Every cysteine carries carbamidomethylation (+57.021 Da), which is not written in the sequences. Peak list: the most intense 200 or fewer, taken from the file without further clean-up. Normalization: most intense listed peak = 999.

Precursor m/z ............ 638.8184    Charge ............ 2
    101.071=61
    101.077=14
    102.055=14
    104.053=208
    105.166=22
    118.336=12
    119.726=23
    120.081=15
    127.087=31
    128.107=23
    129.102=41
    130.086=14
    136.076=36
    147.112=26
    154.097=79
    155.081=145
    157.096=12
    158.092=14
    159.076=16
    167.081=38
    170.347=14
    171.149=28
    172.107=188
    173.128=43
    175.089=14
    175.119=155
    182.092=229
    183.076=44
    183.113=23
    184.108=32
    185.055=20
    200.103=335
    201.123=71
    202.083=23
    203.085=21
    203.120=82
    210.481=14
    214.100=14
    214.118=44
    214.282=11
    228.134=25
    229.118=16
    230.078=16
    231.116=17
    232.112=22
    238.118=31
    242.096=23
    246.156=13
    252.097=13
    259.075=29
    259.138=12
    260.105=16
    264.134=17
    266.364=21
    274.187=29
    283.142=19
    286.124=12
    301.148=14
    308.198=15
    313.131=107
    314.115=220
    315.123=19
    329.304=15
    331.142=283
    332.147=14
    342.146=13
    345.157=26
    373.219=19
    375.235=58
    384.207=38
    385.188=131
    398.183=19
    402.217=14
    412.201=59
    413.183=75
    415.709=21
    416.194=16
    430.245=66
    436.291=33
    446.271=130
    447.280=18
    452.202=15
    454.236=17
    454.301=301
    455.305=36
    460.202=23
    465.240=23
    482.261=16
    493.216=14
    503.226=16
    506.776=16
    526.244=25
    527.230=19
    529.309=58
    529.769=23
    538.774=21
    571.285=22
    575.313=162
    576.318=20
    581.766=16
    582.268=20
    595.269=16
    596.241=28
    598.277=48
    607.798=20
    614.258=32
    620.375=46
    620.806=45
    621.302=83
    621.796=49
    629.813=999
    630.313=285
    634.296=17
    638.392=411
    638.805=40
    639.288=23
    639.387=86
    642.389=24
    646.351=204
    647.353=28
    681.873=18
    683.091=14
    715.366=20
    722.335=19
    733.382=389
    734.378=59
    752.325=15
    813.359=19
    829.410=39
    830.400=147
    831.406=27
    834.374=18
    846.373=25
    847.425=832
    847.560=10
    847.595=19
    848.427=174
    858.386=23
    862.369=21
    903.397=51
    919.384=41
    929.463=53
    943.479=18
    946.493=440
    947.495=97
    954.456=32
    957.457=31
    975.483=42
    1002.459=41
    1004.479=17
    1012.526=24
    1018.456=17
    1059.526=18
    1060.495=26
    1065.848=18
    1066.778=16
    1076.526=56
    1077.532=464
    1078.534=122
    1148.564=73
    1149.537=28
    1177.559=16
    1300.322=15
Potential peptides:
* QAMVNSAEATVR, probability 0.99
Theoretical neutral mass: 1275.6241 Da
Precursor mass error: -1.5 ppm
Explained intensity: 68%
Observed mass: 1275.622 Da
Residues the ladder does not order: none
Fragment matches: 101.071 -> a1 | 102.055 -> E immonium | 104.053 -> M immonium | 158.092 -> y1-NH3 | 159.076 -> int. SA | 172.107 -> a2 | 173.128 -> int. TV-CO | 175.089 -> int. AM-CO | 175.119 -> y1 | 182.092 -> b2-H2O | 183.076 -> b2-NH3 | 183.113 -> int. TV-H2O | 200.103 -> b2 | 201.123 -> int. TV | 202.083 -> int. NS | 203.085 -> int. AM | 203.120 -> int. MV-CO | 214.118 -> int. VN | 231.116 -> int. MV | 274.187 -> y2 | 283.142 -> int. VNS-H2O | 301.148 -> int. VNS | 313.131 -> b3-H2O | 314.115 -> b3-NH3 | 331.142 -> b3 | 332.147 -> b3 M+1 | 345.157 -> int. MVN | 375.235 -> y3 | 412.201 -> b4-H2O | 413.183 -> b4-NH3 | 416.194 -> int. AMVN | 446.271 -> y4 | 465.240 -> y9-NH3++ | 526.244 -> b5-H2O | 527.230 -> b5-NH3 | 575.313 -> y5 | 576.318 -> y5 M+1 | 614.258 -> b6-NH3 | 629.813 -> parent-H2O++ | 630.313 -> parent-H2O++ M+1 | 646.351 -> y6 | 647.353 -> y6 M+1 | 715.366 -> y7-H2O | 733.382 -> y7 | 734.378 -> y7 M+1 | 813.359 -> b8-H2O | 829.410 -> y8-H2O | 830.400 -> y8-NH3 | 831.406 -> y8-NH3 M+1 | 847.425 -> y8 | 848.427 -> y8 M+1 | 929.463 -> y9-NH3 | 946.493 -> y9 | 947.495 -> y9 M+1 | 1059.526 -> y10-H2O | 1077.532 -> y10 | 1078.534 -> y10 M+1 | 1148.564 -> y11

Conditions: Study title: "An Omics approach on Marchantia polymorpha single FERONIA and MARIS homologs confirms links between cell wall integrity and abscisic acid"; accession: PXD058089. Sample source (organism): Marchantia polymorpha. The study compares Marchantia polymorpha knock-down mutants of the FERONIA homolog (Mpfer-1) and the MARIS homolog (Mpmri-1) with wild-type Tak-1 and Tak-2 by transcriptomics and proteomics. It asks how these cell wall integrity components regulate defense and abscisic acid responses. The sample: run type: fraction series; material: thallus with rhizoids; pooled conditions: Tak-1, Tak-2, Mpfer-1, Mpmri-1; extract: strong cation exchange fractionation; fraction: SCX fraction 5. Protease used: trypsin. Acquired on Q Exactive Plus with HCD.